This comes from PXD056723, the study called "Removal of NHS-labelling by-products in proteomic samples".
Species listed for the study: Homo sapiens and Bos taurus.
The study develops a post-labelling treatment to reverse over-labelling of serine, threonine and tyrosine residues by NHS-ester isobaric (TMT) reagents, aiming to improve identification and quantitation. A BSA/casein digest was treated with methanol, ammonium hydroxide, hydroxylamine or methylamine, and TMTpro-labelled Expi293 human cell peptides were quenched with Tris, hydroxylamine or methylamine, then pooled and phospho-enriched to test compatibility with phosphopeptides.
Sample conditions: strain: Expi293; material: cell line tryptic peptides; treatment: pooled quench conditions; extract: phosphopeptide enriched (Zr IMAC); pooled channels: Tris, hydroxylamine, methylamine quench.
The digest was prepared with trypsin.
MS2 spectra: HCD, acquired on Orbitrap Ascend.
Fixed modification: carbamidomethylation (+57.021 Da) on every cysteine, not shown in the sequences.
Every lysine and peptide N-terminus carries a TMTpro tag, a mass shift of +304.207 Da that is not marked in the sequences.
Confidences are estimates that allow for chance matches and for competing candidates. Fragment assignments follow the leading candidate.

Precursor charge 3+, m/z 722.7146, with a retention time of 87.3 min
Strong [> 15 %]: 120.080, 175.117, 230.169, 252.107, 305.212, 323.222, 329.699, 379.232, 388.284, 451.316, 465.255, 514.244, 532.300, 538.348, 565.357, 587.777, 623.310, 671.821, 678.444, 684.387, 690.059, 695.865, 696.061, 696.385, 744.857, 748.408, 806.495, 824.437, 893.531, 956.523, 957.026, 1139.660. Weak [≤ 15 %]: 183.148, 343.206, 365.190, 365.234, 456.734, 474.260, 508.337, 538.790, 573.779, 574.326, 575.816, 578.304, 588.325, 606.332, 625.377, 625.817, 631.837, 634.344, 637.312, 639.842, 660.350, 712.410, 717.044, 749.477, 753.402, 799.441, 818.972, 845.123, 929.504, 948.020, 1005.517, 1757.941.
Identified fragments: parent-H3PO4^3+ = 690.06, y2 = 565.36, y1 = 451.32, b6-H3PO4^2+ = 465.26, y6 = 893.53, b6^2+ = 514.24, b3-H3PO4^2+ = 329.70, b11-H3PO4^2+ = 695.87, immonium F = 120.08, y3 = 678.44, b4-H3PO4^2+ = 379.23, y8 = 1139.66, b11^2+ = 744.86, cleaved tag = 305.21, b9-H2O^2+ = 671.82, y5 = 806.50, b7^2+ = 587.78, b9-H3PO4^2+ = 631.84, b8^2+ = 637.31, b7-H3PO4^2+ = 538.79, b8-H3PO4^2+ = 588.33, y4 = 749.48, b6-H3PO4 = 929.50, parent-NH3^3+ = 717.04, b5^2+ = 456.73, b10-H3PO4^2+ = 660.35
Matches:
1) RQS[Phospho]VGDFVSGALNK 0.99
Calculated monoisotopic mass: 2165.1491 Da; Error: -12.5 ppm; Matched intensity: 53%; Backbone bonds with an ion: 9 of 13; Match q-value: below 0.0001; Measured neutral mass: 2165.122 Da; Order taken from the database: R1-G5